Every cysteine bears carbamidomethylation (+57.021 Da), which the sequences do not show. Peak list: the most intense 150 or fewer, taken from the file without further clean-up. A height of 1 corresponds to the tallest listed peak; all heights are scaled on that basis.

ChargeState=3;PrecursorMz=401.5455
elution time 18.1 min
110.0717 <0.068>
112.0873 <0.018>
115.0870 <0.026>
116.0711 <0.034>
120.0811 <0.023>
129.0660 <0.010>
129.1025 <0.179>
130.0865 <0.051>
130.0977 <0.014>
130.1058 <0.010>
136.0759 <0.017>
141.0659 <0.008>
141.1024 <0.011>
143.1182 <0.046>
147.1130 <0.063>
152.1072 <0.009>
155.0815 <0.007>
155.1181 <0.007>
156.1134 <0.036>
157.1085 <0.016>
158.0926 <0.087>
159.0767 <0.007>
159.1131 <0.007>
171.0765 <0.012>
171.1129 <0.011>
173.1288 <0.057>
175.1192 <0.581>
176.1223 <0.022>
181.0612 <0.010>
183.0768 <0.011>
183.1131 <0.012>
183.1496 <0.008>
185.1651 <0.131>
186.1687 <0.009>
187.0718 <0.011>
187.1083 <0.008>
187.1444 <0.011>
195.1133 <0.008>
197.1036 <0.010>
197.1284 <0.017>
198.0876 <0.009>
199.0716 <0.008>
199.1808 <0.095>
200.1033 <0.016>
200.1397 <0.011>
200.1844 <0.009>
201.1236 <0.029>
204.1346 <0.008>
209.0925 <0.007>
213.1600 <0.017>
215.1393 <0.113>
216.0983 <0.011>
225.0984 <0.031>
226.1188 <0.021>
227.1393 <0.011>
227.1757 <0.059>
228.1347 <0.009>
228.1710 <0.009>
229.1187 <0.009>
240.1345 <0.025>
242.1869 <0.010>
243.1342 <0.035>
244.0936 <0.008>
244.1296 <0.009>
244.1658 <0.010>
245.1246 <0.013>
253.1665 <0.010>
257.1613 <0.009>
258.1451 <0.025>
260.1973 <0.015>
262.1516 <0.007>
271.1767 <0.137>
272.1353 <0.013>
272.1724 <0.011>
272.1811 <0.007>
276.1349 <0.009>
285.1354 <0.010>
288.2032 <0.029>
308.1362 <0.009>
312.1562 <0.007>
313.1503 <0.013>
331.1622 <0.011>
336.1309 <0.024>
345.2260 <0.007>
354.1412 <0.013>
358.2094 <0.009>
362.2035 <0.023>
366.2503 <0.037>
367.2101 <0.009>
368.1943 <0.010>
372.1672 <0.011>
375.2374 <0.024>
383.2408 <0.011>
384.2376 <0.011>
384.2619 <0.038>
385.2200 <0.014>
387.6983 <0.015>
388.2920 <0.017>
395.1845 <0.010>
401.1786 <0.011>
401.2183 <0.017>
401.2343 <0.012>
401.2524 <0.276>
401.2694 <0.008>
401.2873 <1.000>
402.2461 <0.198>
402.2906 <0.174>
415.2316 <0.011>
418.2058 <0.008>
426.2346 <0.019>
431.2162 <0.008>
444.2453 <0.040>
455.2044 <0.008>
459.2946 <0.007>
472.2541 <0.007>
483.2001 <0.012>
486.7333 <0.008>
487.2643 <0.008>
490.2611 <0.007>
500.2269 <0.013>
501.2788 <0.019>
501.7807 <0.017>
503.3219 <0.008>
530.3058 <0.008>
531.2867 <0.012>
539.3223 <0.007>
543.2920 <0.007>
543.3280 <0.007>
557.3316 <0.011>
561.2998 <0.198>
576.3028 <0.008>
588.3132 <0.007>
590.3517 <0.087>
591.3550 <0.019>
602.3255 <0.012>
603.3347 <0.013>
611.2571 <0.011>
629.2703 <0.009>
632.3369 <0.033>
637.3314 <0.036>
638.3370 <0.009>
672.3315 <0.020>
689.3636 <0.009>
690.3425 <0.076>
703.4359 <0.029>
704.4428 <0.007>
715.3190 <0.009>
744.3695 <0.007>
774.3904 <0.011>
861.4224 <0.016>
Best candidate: VLESHFQSQK (high)
Mods: none | Chemical formula: C53H83N15O17 | Theoretical neutral mass: 1201.6091 Da | Matched intensity: 13% | Bond coverage: 7 of 9 | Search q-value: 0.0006 | Protein match: Unconventional myosin-Va (Myo5c, E9Q1F5) | Organism: Mus musculus | Observed mass: 1201.615 Da | Residues the ladder does not order: V1-L2, S8-Q9
Peak annotations: 110.07 immonium H | 120.08 immonium F | 129.10 y1-H2O | 130.09 y1-NH3 | 130.11 y1-H2O iso1 | 147.11 y1 | 185.17 a2 | 186.17 a2 iso1 | 213.16 b2 | 257.16 y2-H2O | 258.15 y2-NH3 | 362.20 y3 | 387.70 y6++ | 431.22 y7++ | 472.25 y4-H2O | 486.73 y8-H2O++ | 490.26 y4 | 637.33 y5 | 638.34 y5 iso1 | 774.39 y6 | 861.42 y7

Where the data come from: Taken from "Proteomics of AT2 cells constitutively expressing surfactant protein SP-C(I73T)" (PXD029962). Organism(s): Mus musculus. Sample details: strain: C57BL/6J; material: isolated lung alveolar type 2 cells; genotype: Sftpc I73T knock-in with Emc3 deletion in AT2 cells (I73T/CreERT;Emc3 flox/flox). The enzyme used for digestion was trypsin. These are HCD spectra acquired on Q Exactive HF.